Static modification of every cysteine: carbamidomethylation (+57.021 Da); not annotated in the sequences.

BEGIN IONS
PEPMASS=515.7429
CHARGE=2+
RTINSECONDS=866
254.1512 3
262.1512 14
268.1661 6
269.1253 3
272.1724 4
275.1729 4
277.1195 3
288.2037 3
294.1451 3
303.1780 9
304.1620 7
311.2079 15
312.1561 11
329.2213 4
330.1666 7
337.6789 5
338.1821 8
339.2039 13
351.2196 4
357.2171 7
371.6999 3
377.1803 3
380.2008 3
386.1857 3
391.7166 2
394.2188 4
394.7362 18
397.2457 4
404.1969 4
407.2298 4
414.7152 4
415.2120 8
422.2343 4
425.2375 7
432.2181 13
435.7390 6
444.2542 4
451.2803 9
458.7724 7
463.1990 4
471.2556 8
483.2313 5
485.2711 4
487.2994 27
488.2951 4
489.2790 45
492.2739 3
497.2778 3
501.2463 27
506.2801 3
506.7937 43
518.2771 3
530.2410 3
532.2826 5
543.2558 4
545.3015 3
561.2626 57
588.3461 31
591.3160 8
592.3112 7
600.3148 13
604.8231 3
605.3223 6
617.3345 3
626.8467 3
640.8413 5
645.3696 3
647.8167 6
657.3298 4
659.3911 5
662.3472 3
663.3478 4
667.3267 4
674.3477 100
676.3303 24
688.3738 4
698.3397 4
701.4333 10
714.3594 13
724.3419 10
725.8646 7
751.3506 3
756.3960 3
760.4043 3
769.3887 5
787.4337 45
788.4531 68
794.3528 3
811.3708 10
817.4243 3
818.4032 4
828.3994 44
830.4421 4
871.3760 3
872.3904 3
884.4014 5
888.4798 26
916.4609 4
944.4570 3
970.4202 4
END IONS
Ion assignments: 338.1821: y2 +YR | 501.2463: y3 +Y | 600.3148: y4 +V | 714.3594: y5 +N | 828.3994: y6 +N | 530.2410: b5 | 811.3708: y6-NH3
Proposed sequence: AMNNVYYR (probable, 85%)
Mods: none | Theoretical neutral mass: 1029.4702 Da | Cleavages seen: 5 of 7 | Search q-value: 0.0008 | Precursor neutral mass: 1029.471 Da | Termini: one end was not made by the enzyme

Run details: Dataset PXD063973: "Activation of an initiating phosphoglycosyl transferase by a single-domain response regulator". The sample analysed here came from Myxococcus xanthus DK 1622. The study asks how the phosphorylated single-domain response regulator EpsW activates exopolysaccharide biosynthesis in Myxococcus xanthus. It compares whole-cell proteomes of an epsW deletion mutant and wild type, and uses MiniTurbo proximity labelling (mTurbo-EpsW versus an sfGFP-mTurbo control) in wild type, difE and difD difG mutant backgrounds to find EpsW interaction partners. Sample details: strain: DK1622 background; material: cells. Proteolytic enzyme: trypsin. MS2 spectra: HCD, acquired on Orbitrap Exploris 480.